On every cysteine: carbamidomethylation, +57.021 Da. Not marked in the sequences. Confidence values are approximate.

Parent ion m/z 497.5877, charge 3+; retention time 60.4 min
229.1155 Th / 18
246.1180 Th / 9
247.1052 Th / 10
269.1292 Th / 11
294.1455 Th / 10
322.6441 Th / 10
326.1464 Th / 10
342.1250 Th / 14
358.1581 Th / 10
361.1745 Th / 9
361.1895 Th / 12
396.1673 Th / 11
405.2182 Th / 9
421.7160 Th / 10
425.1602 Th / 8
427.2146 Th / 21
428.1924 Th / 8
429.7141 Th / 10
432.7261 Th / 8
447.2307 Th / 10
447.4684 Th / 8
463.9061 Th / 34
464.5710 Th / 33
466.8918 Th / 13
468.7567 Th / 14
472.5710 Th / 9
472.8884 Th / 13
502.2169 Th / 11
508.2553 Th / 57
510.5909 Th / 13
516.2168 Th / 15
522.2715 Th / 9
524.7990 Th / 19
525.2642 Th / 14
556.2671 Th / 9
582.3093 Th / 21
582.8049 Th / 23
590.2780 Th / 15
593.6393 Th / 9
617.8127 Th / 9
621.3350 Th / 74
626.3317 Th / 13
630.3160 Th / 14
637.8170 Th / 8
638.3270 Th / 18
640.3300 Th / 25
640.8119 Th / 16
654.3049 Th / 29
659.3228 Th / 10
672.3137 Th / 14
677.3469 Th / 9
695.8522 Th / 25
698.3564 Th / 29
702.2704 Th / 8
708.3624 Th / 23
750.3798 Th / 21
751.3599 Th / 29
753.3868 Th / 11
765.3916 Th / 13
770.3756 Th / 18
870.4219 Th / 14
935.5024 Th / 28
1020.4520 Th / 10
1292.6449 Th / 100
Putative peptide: TPEDLGKELFEGR
Probability correct: 99%
Could also be: none found
Modified residues: none
Calculated mass: 1489.7413 Da
Bonds covered: 10 of 12
Observed mass: 1489.741 Da
Order not shown by the fragments: G6-K7, G12-R13
Fragment assignments:
229.1155 Th / 18 <?>
246.1180 Th / 9 <y4-NH3 2+>
247.1052 Th / 10 <?>
269.1292 Th / 11 <?>
294.1455 Th / 10 <?>
322.6441 Th / 10 <?>
326.1464 Th / 10 <?>
342.1250 Th / 14 <?>
358.1581 Th / 10 <?>
361.1745 Th / 9 <?>
361.1895 Th / 12 <y3>
396.1673 Th / 11 <?>
405.2182 Th / 9 <?>
421.7160 Th / 10 <?>
425.1602 Th / 8 <b4-H2O>
427.2146 Th / 21 <?>
428.1924 Th / 8 <?>
429.7141 Th / 10 <?>
432.7261 Th / 8 <?>
447.2307 Th / 10 <int. LFEG>
447.4684 Th / 8 <?>
463.9061 Th / 34 <y12 3+>
464.5710 Th / 33 <?>
466.8918 Th / 13 <?>
468.7567 Th / 14 <?>
472.5710 Th / 9 <?>
472.8884 Th / 13 <?>
502.2169 Th / 11 <?>
508.2553 Th / 57 <y4>
510.5909 Th / 13 <?>
516.2168 Th / 15 <?>
522.2715 Th / 9 <?>
524.7990 Th / 19 <y9 2+>
525.2642 Th / 14 <?>
556.2671 Th / 9 <b5>
582.3093 Th / 21 <y10 2+>
582.8049 Th / 23 <?>
590.2780 Th / 15 <?>
593.6393 Th / 9 <?>
617.8127 Th / 9 <?>
621.3350 Th / 74 <y5>
626.3317 Th / 13 <?>
630.3160 Th / 14 <b11 2+>
637.8170 Th / 8 <y11-H2O 2+>
638.3270 Th / 18 <y11-NH3 2+>
640.3300 Th / 25 <int. PEDLGK>
640.8119 Th / 16 <?>
654.3049 Th / 29 <?>
659.3228 Th / 10 <?>
672.3137 Th / 14 <?>
677.3469 Th / 9 <?>
695.8522 Th / 25 <?>
698.3564 Th / 29 <?>
702.2704 Th / 8 <?>
708.3624 Th / 23 <?>
750.3798 Th / 21 <y6>
751.3599 Th / 29 <?>
753.3868 Th / 11 <?>
765.3916 Th / 13 <?>
770.3756 Th / 18 <?>
870.4219 Th / 14 <b8>
935.5024 Th / 28 <y8>
1020.4520 Th / 10 <?>
1292.6449 Th / 100 <y11>

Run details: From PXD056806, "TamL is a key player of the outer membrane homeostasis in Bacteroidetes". Biological source: Flavobacterium johnsoniae. Recorded for this sample: medium: CYE medium. The peptides come from proteins digested with trypsin. Data acquired on timsTOF Pro.